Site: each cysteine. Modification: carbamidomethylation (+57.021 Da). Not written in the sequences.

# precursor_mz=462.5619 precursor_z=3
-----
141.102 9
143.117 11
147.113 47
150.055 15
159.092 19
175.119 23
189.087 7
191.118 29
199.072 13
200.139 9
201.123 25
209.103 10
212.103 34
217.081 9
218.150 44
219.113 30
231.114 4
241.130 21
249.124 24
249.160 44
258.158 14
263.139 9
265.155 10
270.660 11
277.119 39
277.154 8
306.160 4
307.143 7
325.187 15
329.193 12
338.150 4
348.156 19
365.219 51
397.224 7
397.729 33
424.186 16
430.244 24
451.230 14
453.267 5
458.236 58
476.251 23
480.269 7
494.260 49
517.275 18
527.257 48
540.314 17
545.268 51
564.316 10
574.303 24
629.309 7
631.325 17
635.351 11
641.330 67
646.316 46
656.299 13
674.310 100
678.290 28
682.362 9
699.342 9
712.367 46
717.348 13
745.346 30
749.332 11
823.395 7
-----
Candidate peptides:
1. TRAESEAFEFAK - 99%
Molecular formula: C61H92N16O21; Theoretical neutral mass: 1384.6623 Da; Explained intensity: 69%; Cleavages seen: 10 of 11; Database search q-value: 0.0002; Observed mass: 1384.664 Da; Residues whose order the peaks leave open: T1-R2
Explained peaks:
147.11,y1
218.15,y2
365.22,y3
494.26,y4
641.33,y5
712.37,y6
258.16,b2
329.19,b3
458.24,b4
545.27,b5
674.31,b6
745.35,b7
200.14,y2-18
201.12,y2-17
476.25,y4-18
823.40,y7-18
241.13,b2-17
527.26,b5-18
656.30,b6-18
430.24,a4
517.28,a5
646.32,a6
717.35,a7
189.09,internal ES-28
191.12,internal AF-28
199.07,internal ES-18
217.08,internal ES
219.11,internal AF
249.12,internal FE-28
277.12,internal FE
348.16,internal EAF
424.19,internal FEF
Another precursor seems to contribute: HAELLAAGGEEMR, charge 3, m/z 461.90; its peaks: y1 175.12, b2 209.10, y2 306.16, b4 451.23, b5 564.32, b6 635.35, y6 678.29

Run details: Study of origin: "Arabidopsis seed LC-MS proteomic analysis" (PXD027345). Sample origin: Arabidopsis thaliana. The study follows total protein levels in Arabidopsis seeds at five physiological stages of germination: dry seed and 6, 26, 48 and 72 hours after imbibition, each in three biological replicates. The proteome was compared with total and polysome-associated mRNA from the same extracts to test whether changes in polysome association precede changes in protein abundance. Experimental condition: strain: Columbia-0; material: germinating seeds; genotype: wild type; extract: total protein, chloroform/methanol precipitation, tryptic digest. The digesting enzyme was trypsin. The instrument was Q Exactive HF, and the fragmentation method was HCD.